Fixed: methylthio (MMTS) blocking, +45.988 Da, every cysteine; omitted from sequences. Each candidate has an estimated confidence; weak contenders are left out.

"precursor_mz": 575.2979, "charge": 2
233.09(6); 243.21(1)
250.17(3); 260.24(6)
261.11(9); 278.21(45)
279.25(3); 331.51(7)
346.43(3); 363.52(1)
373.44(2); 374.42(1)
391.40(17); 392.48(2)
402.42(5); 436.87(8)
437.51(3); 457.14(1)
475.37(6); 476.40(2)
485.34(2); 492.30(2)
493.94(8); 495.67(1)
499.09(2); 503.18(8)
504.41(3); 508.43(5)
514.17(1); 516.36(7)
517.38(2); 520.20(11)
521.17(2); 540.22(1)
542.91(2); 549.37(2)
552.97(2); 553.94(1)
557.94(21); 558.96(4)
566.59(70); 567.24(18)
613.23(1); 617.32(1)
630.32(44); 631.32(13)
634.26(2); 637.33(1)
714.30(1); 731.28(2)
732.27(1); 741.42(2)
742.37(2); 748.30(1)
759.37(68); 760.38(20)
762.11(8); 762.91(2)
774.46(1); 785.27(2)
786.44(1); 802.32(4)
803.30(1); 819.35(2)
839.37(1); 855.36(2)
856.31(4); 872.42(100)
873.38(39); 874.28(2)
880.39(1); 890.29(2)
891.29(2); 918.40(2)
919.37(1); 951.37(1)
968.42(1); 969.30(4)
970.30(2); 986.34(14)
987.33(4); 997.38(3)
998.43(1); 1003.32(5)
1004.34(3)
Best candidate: YNLENNAALK
Assignment confidence: firm
Modified residues: none
Calculated mass: 1148.5826 Da
Error: -1.2 ppm
Matched intensity: 78%
Bonds covered: 7 of 9
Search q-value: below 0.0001
Measured neutral mass: 1148.581 Da
Residues whose order the peaks leave open: A7-L9
Ions assigned:
  402.42 y4
  516.36 y5
  630.32 y6
  759.37 y7
  872.42 y8
  436.87 y8^2
  493.94 y9^2
  278.21 b2
  391.40 b3
  520.20 b4
  1003.32 b9
  742.37 y7-17
  261.11 b2-17
  503.18 b4-17
  802.32 b7-17
  250.17 a2
  492.30 a4
  986.34 y9 or b9-17
  566.59 parent-18^2
  567.24 parent-17^2
  392.48 b3+i
  517.38 y5+i
  521.17 b4+i
  631.32 y6+i
  760.38 y7+i
  803.30 b7-17+i
  873.38 y8+i
  1004.34 b9+i

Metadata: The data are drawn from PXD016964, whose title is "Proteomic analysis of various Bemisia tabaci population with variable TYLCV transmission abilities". The sample under study is from Bemisia tabaci. The sample: material: whole adult insects; medium: cotton seedlings. The peptides result from digestion with trypsin. MS used: LTQ Orbitrap Velos. MS2 resolution: low (0.5 m/z tolerance).